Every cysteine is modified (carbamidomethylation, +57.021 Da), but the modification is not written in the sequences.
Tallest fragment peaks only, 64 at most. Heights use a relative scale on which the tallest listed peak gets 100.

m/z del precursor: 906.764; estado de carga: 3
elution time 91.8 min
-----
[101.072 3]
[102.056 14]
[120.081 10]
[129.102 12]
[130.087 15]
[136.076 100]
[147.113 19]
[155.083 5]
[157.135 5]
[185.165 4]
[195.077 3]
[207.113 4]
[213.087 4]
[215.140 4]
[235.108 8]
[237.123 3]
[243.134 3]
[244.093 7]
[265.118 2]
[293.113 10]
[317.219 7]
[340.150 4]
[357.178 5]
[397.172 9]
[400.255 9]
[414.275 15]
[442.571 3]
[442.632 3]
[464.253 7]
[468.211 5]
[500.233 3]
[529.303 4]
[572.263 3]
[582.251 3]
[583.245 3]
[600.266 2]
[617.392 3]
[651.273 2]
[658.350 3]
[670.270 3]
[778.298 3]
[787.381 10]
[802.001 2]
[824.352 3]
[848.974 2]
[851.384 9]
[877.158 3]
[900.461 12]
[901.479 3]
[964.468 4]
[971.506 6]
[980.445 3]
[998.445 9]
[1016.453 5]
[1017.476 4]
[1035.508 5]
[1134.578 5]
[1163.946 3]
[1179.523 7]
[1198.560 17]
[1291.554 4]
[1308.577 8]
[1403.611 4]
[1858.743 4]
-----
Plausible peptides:
#1 QDLGADSLDTYELVYAIEEEM[Oxidation]GIK | firm, 99%
Modified residues: oxidation on M21
Monoisotopic mass: 2717.2630 Da
Backbone bonds with an ion: 13 of 23
From protein: Acyl carrier protein (acpP, A0AA87TFZ2)
Neutral mass: 2717.270 Da
Order not fixed by the main ion series: Q1-D2, G4-D6, S7-T10, L13-V14, G22-I23
Ions assigned:
m/z 101.072: a1
m/z 102.056: Imm-E
m/z 129.102: y1-H2O
m/z 130.087: y1-NH3
m/z 136.076: Imm-Y
m/z 147.113: y1
m/z 207.113: int YA-CO
m/z 215.140: int EL-CO
m/z 235.108: int YA
m/z 237.123: int TY-CO
m/z 243.134: int EL
m/z 244.093: b2
m/z 265.118: int TY
m/z 293.113: int YE
m/z 317.219: y3
m/z 340.150: b3-NH3
m/z 357.178: b3
m/z 397.172: b4-NH3
m/z 400.255: y4-CH4SO
m/z 464.253: y4
m/z 468.211: b5-NH3
m/z 529.303: y5-CH4SO
m/z 582.251: b6-H2O
m/z 583.245: b6-NH3
m/z 600.266: b6
m/z 670.270: b7-NH3
m/z 787.381: y7-CH4SO
m/z 851.384: y7
m/z 964.468: y8
m/z 971.506: y9-CH4SO
m/z 998.445: b10-H2O
m/z 1016.453: b10
m/z 1035.508: y9
m/z 1134.578: y10-CH4SO
m/z 1179.523: b11
m/z 1198.560: y10
m/z 1291.554: b12-NH3
m/z 1308.577: b12

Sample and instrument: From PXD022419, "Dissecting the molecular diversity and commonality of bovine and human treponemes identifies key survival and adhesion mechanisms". Recorded for this sample: organism: Treponema sp. T19; material: cell pellet. Proteolytic enzyme: trypsin. Mass spectrometer used: Q Exactive.